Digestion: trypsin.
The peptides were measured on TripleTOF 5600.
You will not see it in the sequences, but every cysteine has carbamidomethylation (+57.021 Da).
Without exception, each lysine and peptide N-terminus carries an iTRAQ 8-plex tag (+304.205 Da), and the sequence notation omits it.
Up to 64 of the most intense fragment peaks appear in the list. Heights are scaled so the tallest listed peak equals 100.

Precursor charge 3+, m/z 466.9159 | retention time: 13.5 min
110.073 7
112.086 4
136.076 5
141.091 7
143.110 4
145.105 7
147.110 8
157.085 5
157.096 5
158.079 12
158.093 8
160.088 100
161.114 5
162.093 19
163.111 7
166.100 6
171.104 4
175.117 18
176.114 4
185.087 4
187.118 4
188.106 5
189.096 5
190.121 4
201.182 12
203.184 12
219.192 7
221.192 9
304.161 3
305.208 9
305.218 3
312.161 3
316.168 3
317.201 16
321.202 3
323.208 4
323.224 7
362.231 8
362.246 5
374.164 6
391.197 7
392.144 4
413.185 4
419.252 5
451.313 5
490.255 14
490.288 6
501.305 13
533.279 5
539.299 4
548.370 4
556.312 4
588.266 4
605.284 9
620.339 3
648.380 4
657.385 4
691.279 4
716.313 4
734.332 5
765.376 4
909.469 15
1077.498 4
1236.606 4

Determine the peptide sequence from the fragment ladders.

The uncharged mass of the precursor at m/z 466.9159 (3+) is 1397.726 Da.

y series, C-terminal end first, starting from the mass of water plus a proton (19.018):
y1 175.117: +156.099 = R
y2 304.161: +129.044 = E
y3 391.197: +87.036 = S
y4 490.255: +99.058 = V
y5 605.284: +115.029 = D
y6 734.332: +129.048 = E
Last y -> MH+ (whole peptide): 664.40 = a stretch of undetermined residues

Take a proton (1.007) as the start and read the b series from the N-terminus:
b1 362.231: +361.224 = G with the terminal +304.21
b 909.469: +547.238 = a stretch of undetermined residues

Given the precursor mass, the b ion at 362.231 and the y ion at 734.332 break bonds that are 303.18 apart: maybe F + R; order not shown

From these steps alone: G<303.18>EDVSER.

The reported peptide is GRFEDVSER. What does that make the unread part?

303.18: RF, 303.170 by calculation
The peptide's calculated mass is 1397.721 Da.

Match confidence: probable, 90%
Fragment assignments: 112.086 = R-NH3 immonium, 158.093 = y1-NH3, 175.117 = y1, 304.161 = y2, 305.208 = intact tag, 362.231 = b1, 374.164 = y3-NH3, 391.197 = y3, 392.144 = int FED, 490.255 = y4, 501.305 = b2-NH3, 588.266 = y5-NH3, 605.284 = y5, 648.380 = b3-NH3, 716.313 = y6-H2O, 734.332 = y6, 909.469 = b5